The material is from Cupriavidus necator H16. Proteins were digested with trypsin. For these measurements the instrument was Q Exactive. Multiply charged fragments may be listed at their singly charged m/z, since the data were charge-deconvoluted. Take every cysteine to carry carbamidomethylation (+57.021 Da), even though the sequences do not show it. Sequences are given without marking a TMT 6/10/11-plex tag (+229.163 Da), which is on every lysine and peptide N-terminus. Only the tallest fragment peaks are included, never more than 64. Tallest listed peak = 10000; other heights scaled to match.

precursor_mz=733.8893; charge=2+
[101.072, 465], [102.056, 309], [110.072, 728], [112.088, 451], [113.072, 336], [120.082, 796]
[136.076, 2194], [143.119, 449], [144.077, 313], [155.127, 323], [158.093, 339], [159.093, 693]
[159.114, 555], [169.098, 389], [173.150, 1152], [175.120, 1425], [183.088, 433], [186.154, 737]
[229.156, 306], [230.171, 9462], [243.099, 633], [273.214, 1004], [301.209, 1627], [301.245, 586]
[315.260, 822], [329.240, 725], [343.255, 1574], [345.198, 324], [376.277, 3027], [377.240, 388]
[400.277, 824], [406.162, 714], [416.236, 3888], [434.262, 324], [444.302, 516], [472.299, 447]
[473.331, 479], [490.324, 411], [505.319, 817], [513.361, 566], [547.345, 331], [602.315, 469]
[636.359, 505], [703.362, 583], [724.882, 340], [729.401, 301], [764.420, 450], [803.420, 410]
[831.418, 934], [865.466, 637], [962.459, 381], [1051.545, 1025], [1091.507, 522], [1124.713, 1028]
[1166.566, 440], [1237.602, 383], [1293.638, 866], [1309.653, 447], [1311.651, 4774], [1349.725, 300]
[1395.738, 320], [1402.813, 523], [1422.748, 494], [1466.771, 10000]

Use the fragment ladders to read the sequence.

The neutral mass is 1465.764 Da for the 2+ precursor at m/z 733.8893.

y ions: C-terminus first, starting mass water plus a proton (19.018):
y1 376.277: +357.259 = K(+229.16)
y2 505.319: +129.042 = possibly E
y3 636.359: +131.040 = M
y4 764.420: +128.061 = Q
y5 865.466: +101.046 = T
y6 1051.545: +186.079 = W
y7 1166.566: +115.021 = D
Delta mass, final y ion to intact peptide (MH+): 300.21 = A with the terminal +229.16

b series (read from the N-terminus; start 1.007, a proton):
b1 301.209: +300.202 = A with the terminal +229.16
b2 416.236: +115.027 = D
b3 602.315: +186.079 = W
b4 703.362: +101.047 = T
b5 831.418: +128.056 = Q
b6 962.459: +131.041 = M
b7 1091.507: +129.048 = possibly E
MH+ less water exceeds the last b ion by 357.25, corresponding to K(+229.16)

Reading, N- to C-terminus: ADWTQM{129.048}K (unresolved stretches are given as masses).

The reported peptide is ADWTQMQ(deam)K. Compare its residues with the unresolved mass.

Q(deam) weighs 129.043, for the gap of 129.048.
Its calculated mass is 1465.764 Da, and the precursor gives 1465.764.

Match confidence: near certain
Interpreted peaks: imm(Q) (101.072); imm(W) (159.093); whole tag (230.171); a1 (273.214); b1 (301.209); y1 (376.277); b2 (416.236); y2 (505.319); b3 (602.315); y3 (636.359); b4 (703.362); p-H2O++ (724.882); y4 (764.420); a5 (803.420); b5 (831.418); y5 (865.466); b6 (962.459); y6 (1051.545); b7 (1091.507); y7 (1166.566); p (1466.771)